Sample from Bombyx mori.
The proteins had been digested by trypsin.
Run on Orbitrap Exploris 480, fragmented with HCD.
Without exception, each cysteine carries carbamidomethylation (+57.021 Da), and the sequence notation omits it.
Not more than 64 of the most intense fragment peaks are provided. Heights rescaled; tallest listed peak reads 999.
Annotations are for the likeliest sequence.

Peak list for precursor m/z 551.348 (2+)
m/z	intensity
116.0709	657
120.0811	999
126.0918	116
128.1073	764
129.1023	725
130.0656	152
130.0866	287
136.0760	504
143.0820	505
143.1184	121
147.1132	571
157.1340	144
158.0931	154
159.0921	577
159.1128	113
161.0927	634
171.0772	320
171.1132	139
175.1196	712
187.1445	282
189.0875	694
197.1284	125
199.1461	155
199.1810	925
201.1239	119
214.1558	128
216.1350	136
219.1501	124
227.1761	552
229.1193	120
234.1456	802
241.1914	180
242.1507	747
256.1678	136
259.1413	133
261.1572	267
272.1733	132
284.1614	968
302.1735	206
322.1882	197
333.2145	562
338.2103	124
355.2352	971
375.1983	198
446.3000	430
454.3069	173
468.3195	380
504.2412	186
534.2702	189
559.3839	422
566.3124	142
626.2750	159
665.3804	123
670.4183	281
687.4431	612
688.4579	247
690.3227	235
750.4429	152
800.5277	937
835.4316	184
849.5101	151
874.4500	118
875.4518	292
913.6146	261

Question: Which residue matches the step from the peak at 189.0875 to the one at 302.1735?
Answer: Gap: 113.0860 | Match: leucine or isoleucine (L/I) | Residue mass: 113.0841

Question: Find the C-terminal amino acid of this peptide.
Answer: Lysine (K).

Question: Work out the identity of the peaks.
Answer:
y1 +K: 147.1132
y2 +S: 234.1456
y3 +V: 333.2145
y4 +I: 446.3000
y5 +I: 559.3839
y6 +Q: 687.4431
y7 +L: 800.5277
y8 +I: 913.6146
b2 +ST: 189.0875
b3 +I: 302.1735
y1-H2O: 129.1023
y1-NH3: 130.0866
y2-H2O: 216.1350
y6-NH3: 670.4183
b2-H2O: 171.0772
b3-H2O: 284.1614
a2: 161.0927
int(ILQ): 355.2352
int(QIIV): 454.3069
int(ILQI): 468.3195

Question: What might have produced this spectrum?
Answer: STILQIIVSK - 0.99

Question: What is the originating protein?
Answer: Fibronectin type-III domain-containing protein (A0A8R2M884), residues 744 to 753 (shared; other genes: 1).

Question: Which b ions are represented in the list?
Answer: b2 and b3.

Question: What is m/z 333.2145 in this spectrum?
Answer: The peak at m/z 333.2145 belongs to y3, i.e. the last 3 residues (VSK), charge 1+.